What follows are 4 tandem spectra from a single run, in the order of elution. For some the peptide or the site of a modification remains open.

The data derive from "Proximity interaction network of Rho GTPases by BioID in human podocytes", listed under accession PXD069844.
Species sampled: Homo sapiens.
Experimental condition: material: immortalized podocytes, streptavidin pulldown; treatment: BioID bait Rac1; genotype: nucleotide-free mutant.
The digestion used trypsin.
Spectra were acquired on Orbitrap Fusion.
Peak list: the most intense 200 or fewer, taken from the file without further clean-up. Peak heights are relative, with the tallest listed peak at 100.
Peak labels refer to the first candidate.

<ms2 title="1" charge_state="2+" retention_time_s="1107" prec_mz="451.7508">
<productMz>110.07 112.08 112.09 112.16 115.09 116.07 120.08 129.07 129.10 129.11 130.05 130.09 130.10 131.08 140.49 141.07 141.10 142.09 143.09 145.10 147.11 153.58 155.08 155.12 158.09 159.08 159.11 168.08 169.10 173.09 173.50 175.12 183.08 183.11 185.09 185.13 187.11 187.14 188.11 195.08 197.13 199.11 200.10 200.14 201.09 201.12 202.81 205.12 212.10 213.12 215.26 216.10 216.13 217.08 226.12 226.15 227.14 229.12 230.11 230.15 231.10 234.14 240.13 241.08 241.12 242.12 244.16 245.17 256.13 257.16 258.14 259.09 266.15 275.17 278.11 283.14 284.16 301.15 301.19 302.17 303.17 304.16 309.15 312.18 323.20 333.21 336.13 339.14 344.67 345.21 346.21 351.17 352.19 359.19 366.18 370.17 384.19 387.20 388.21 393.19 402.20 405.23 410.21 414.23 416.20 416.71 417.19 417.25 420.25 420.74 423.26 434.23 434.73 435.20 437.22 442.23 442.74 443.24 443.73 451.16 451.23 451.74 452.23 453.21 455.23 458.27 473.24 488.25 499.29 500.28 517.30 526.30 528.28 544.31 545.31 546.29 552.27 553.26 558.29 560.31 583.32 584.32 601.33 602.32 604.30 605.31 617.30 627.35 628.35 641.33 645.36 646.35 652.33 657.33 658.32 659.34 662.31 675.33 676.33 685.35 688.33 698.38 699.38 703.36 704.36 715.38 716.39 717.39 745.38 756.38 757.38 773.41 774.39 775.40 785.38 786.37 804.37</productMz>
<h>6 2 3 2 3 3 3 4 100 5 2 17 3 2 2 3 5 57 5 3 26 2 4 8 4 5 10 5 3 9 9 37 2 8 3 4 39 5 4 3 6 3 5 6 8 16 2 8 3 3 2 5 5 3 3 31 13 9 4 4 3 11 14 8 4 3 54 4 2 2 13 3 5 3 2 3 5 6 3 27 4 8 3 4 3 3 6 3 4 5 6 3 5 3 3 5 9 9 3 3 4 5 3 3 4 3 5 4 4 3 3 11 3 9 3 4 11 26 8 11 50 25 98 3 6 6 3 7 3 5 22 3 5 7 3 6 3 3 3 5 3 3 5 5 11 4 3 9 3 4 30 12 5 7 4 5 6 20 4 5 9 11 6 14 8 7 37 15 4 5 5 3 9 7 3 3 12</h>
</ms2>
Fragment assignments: [(147.11, "y1 +K"), (244.16, "y2 +P"), (345.21, "y3 +T"), (544.31, "y6 +GAA"), (645.36, "y7 +T"), (716.39, "y8 +A"), (258.14, "b2 +K(cm)A"), (359.19, "b3 +T"), (558.29, "b6 +GAA"), (659.34, "b7 +T"), (756.38, "b8 +P"), (129.10, "y1-H2O"), (130.09, "y1-NH3"), (226.15, "y2-H2O"), (227.14, "y2-NH3"), (627.35, "y7-H2O"), (698.38, "y8-H2O"), (240.13, "b2-H2O"), (241.12, "b2-NH3"), (641.33, "b7-H2O"), (159.11, "a1"), (230.15, "a2"), (442.74, "prec-H2O(2+)"), (443.24, "prec-NH3(2+)"), (200.10, "GAA internal"), (212.10, "ATG-H2O internal"), (230.11, "ATG internal"), (301.15, "ATGA internal"), (245.17, "y2 iso1"), (545.31, "y6 iso1"), (628.35, "y7-H2O iso1"), (699.38, "y8-H2O iso1"), (717.39, "y8 iso1")]
Rank 1: K(cm)ATGAATPK
Conf.: 0.75
Other contenders: none close
Measured neutral mass: 901.487 Da

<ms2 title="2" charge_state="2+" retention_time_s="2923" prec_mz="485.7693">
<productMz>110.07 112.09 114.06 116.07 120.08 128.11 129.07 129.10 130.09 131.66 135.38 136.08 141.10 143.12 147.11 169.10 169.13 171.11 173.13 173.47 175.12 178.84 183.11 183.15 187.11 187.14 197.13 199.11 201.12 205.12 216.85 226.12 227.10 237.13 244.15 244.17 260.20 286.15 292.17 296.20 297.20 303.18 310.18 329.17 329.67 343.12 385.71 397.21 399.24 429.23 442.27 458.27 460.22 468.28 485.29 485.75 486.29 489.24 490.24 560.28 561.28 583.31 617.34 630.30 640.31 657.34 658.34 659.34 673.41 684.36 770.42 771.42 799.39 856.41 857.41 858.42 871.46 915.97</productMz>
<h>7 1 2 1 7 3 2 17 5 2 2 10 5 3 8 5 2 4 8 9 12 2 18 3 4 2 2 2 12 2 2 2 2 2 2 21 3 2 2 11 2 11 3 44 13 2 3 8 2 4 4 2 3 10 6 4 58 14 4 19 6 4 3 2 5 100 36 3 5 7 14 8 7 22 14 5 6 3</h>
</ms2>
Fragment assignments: [(175.12, "y1 +R"), (303.18, "y2 +Q"), (489.24, "y4 +GE"), (560.28, "y5 +A"), (657.34, "y6 +P"), (329.17, "y6(2+)"), (770.42, "y7 +L"), (385.71, "y7(2+)"), (871.46, "y8 +T"), (201.12, "b2 +VT"), (286.15, "y2-NH3"), (640.31, "y6-NH3"), (183.11, "b2-H2O"), (296.20, "b3-H2O"), (173.13, "a2"), (129.07, "AG internal"), (141.10, "PA-CO internal"), (169.10, "PA internal"), (226.12, "PAG internal"), (112.09, "R-NH3 immonium"), (297.20, "b3-H2O iso1"), (329.67, "y6(2+) iso1"), (561.28, "y5 iso1"), (658.34, "y6 iso1"), (659.34, "y6 iso2"), (771.42, "y7 iso1")]
Rank 1: VTLPAGEQR
Conf.: 0.99
Other contenders: none close
Species: Homo sapiens | Measured neutral mass: 969.524 Da

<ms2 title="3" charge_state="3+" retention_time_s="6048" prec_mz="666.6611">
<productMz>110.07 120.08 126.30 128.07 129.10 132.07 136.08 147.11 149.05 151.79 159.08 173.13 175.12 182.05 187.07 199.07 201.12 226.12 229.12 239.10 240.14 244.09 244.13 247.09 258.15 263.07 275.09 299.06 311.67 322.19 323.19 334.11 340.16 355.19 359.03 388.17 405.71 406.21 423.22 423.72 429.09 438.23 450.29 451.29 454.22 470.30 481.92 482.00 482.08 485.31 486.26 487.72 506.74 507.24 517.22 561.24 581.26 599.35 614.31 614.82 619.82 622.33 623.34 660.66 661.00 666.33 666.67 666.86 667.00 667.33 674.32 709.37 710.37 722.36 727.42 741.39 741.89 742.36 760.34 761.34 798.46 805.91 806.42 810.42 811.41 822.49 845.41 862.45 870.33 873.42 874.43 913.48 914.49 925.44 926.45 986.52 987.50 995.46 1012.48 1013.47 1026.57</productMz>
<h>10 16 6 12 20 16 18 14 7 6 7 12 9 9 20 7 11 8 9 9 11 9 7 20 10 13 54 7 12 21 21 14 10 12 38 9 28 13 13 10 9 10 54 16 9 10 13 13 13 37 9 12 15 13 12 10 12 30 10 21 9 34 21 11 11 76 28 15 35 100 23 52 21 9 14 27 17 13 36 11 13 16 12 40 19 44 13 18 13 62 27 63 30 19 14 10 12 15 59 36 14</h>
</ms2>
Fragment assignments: no assignments
Rank 1: none found
Measured neutral mass: 1996.961 Da

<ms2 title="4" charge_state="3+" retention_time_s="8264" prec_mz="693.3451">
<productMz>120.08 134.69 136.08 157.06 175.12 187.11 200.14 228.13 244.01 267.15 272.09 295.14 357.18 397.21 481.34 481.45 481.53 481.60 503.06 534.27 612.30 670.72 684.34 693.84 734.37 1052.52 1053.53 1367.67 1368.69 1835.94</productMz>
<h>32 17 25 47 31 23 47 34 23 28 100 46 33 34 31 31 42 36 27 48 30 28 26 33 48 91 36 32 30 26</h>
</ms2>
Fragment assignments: [(397.21, "y3 +YSK"), (534.27, "y4 +H"), (1052.52, "y9"), (1367.67, "y12 +DSL"), (684.34, "y12(2+)"), (157.06, "b2 +(fo)-GA"), (272.09, "b3 +D"), (612.30, "b6 +LNL"), (136.08, "Y immonium"), (1053.53, "y9 iso1")]
Rank 1: (fo)-GADLNLVDSLGYNALHYSK
Conf.: 0.40
Other contenders: none close
Measured neutral mass: 2077.013 Da